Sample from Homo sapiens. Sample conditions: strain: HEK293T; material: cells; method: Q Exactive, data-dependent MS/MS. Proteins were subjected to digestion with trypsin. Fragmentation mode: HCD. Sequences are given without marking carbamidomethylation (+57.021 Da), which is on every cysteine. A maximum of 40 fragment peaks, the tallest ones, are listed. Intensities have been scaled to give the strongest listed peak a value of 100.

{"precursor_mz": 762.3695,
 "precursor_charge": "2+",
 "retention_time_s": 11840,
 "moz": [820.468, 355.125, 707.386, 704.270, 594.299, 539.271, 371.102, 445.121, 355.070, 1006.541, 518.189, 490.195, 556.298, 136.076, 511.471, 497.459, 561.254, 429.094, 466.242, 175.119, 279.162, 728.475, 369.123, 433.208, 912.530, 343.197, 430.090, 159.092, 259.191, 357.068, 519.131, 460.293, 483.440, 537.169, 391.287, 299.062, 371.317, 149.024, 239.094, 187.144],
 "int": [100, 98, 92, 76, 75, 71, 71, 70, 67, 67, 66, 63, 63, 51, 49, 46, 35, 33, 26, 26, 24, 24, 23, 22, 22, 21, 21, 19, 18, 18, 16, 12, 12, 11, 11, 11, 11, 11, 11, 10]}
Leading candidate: [-17.0265]-QENYWLIQYQR (0.99)
Modified residues: cyclisation to pyroglutamate on the N-terminus | Calculated mass: 1522.7205 Da | Precursor error: +2.6 ppm | Protein match: E3 ubiquitin-protein ligase LRSAM1 (LRSAM1, Q6UWE0) | Protein's organism: Homo sapiens
Assignments:
imm Y	136.076
imm W	159.092
y1	175.119
b3	355.125
y3	466.242
a4	490.195
b4	518.189
y4	594.299
b5	704.270
y5	707.386
y6	820.468
y7	1006.541